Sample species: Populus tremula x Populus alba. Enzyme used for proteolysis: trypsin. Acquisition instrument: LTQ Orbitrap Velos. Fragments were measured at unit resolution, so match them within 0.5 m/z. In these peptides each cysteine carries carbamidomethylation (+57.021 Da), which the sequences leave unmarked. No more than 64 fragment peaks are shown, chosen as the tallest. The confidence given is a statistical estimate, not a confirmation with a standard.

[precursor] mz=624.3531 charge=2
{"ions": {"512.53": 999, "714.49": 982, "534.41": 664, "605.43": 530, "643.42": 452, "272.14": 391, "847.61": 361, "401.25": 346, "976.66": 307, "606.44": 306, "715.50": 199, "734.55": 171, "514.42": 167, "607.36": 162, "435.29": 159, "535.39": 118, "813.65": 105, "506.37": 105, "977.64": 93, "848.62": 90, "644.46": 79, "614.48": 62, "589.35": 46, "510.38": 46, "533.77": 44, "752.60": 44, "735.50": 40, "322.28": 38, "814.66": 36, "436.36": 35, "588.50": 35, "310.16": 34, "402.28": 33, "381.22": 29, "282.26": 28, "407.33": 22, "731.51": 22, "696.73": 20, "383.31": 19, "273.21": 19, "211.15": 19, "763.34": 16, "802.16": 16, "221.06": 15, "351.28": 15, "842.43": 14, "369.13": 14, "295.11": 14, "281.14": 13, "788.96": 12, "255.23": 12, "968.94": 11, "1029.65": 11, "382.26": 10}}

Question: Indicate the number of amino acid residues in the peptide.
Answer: Peptide length = 11 residues.

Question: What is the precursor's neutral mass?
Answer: 1246.692 Da, i.e. (m/z − 1.00728) × 2.

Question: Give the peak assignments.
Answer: 272.14: y2 | 401.25: y3 | 514.42: y4 | 643.42: y5 | 714.49: y6 | 813.65: y7 | 512.53: y9^2 | 322.28: b3 | 435.29: b4 | 534.41: b5 | 605.43: b6 | 734.55: b7 | 847.61: b8 | 976.66: b9 | 588.50: b6-NH3 | 506.37: a5 | 402.28: y3 isotope | 436.36: b4 isotope | 535.39: b5 isotope | 644.46: y5 isotope | 715.50: y6 isotope | 735.50: b7 isotope | 814.66: y7 isotope | 848.62: b8 isotope | 977.64: b9 isotope

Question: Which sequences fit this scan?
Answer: [Gln->pyro-Glu]-QIPLVAELEPR, near certain, 99%

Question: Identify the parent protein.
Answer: Flavonoid 3'-monooxygenase-like (POPTR_003G066600, A0A2K2B2L6, Populus trichocarpa), residues 491 to 501 (not unique: other genes encoding it, 1).

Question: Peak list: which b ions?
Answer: b3, b4, b5, b6, b7, b8 and b9.

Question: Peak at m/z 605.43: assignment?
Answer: m/z 605.43: b6, the first 6 residues (QIPLVA), charge 1+.